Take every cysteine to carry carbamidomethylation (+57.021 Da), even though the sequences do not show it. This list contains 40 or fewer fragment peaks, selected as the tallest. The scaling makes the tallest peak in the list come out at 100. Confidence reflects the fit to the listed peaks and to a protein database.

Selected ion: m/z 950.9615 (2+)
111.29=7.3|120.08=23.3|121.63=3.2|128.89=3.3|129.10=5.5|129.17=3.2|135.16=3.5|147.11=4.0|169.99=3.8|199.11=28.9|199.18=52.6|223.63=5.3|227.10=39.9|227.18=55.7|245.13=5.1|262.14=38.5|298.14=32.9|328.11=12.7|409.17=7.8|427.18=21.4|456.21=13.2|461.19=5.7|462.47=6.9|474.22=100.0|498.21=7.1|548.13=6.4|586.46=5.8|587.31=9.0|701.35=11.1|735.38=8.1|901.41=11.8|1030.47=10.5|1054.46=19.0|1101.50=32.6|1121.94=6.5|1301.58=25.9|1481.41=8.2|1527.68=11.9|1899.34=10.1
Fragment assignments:
147.11,y1 +K
262.14,y2 +D
474.22,y4 +PD
587.31,y5 +L
701.35,y6 +N
901.41,y8 +AE
1030.47,y9 +E
1101.50,y10 +A
1301.58,y12 +AE
1527.68,y14 +PE
227.18,b2 +LL
129.10,y1-H2O
456.21,y4-H2O
199.18,a2
199.11,internal PE-CO
227.10,internal PE
245.13,internal FP
298.14,internal PEA
328.11,internal PDD
427.18,internal PEAE
120.08,imm(F)
Hits:
  LLFPEAEAEAENLPDDK	secure, 99%
Formula: C84H129N19O31
Calculated mass: 1899.9102 Da
Error: -0.9 ppm
Organism: Homo sapiens
Precursor neutral mass: 1899.908 Da

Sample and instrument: Species of origin: Homo sapiens. The peptides come from proteins digested with trypsin. Fragmentation type: HCD.